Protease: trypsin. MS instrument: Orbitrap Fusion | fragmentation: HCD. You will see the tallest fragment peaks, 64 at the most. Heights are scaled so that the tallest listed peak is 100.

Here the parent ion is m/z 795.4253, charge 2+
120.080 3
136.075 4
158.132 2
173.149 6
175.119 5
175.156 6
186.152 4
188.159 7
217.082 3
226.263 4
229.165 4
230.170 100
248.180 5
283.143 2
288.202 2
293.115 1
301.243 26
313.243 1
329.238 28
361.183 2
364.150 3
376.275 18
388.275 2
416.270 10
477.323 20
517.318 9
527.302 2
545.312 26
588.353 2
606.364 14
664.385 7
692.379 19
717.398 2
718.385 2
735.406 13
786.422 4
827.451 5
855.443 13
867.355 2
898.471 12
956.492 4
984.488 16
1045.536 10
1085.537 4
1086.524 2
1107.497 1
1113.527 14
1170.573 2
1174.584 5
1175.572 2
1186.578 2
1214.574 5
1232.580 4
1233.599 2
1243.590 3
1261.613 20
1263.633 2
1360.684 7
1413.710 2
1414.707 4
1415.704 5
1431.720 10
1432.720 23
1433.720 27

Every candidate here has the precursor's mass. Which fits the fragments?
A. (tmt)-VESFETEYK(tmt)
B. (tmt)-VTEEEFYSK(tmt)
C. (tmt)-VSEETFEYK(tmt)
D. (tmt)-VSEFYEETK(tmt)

It's D: (tmt)-VSEFYEETK(tmt). Matched ions (b and y): 8 for A, 4 for B, 8 for C and 16 for D.

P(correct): 99%
Peak annotations: 120.080 is immonium F, 136.075 is immonium Y, 217.082 is internal SE, 230.170 is whole tag, 293.115 is internal YE, 301.243 is a1, 329.238 is b1, 364.150 is internal SEF, 376.275 is y1, 388.275 is a2, 416.270 is b2, 477.323 is y2, 517.318 is a3, 527.302 is b3-18, 545.312 is b3, 588.353 is y3-18, 606.364 is y3, 664.385 is a4, 692.379 is b4, 717.398 is y4-18, 718.385 is y4-17, 735.406 is y4, 786.422 is precursor-18(2+), 827.451 is a5, 855.443 is b5, 898.471 is y5, 956.492 is a6, 984.488 is b6, 1045.536 is y6, 1085.537 is a7, 1113.527 is b7, 1174.584 is y7, 1186.578 is a8, 1214.574 is b8, 1243.590 is y8-18, 1261.613 is y8